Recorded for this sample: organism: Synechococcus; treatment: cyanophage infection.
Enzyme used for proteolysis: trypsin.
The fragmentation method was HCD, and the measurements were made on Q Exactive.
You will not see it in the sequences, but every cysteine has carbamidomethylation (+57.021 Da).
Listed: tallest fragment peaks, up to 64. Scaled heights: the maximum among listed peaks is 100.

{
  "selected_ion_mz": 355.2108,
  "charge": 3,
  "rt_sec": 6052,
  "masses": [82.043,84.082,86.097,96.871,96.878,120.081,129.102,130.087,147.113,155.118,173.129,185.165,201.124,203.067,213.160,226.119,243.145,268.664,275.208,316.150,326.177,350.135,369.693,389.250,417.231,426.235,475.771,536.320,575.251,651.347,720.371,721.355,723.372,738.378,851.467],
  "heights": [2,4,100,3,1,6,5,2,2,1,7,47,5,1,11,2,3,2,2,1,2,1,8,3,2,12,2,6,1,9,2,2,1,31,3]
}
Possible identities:
1) LVLSDFNKK, near certain
Formula: C49H82N12O14
Monoisotopic mass: 1062.6073 Da
Precursor error: +3.0 ppm
Matched intensity: 96%
Measured neutral mass: 1062.611 Da
Residues the ladder does not order: none
Ion assignments: imm K-NH3 84.082; imm L/I 86.097; imm F 120.081; y1-H2O 129.102; y1-NH3 130.087; y1 147.113; LS-CO internal 173.129; a2 185.165; LS internal 201.124; SD internal 203.067; b2 213.160; NK internal 243.145; y4++ 268.664; y2 275.208; LSD internal 316.150; y5++ 326.177; SDF internal 350.135; y6++ 369.693; y3 389.250; y7-H2O++ 417.231; y7++ 426.235; y8++ 475.771; y4 536.320; y5 651.347; y6-H2O 720.371; y6-NH3 721.355; y6 738.378; y7 851.467